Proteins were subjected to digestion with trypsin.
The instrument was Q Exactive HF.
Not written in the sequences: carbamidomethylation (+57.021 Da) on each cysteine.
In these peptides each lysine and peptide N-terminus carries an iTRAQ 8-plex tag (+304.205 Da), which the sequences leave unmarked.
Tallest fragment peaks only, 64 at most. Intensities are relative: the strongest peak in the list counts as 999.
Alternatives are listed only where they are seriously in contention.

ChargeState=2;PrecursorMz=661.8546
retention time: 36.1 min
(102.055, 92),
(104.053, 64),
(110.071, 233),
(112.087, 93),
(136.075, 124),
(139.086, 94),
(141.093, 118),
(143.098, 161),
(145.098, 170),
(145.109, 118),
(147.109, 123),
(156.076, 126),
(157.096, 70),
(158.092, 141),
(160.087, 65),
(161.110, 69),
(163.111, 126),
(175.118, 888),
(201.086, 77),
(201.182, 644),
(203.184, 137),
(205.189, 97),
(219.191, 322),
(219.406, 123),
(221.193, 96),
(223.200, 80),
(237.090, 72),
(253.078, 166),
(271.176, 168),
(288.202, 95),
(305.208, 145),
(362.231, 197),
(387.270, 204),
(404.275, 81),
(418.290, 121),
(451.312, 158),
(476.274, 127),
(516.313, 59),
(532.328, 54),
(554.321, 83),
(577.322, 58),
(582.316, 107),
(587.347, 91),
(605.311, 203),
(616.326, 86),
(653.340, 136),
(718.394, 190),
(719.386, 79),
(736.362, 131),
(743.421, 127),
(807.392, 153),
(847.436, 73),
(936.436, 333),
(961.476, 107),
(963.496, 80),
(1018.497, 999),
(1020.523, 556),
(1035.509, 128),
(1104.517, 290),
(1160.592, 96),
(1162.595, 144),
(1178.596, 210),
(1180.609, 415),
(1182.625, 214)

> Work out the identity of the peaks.
immonium E: 102.055
immonium M: 104.053
immonium R-NH3: 112.087
y1-NH3+: 158.092
y1+: 175.118
internal AE: 201.086
y2-NH3+: 271.176
y2+: 288.202
b1+: 362.231
y3+: 387.270
b2+: 476.274
y4+: 516.313
a3+: 577.322
y5+: 587.347
b3+: 605.311
precursor-NH3++: 653.340
y6+: 718.394
b4+: 736.362
b5+: 807.392
y7+: 847.436
b6+: 936.436
y8+: 961.476
b7-NH3+: 1018.497
b7+: 1035.509

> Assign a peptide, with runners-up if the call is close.
GNEMAEVLR (99%)

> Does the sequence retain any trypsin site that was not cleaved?
None were missed.

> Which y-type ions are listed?
y1, y2, y3, y4, y5, y6, y7 and y8.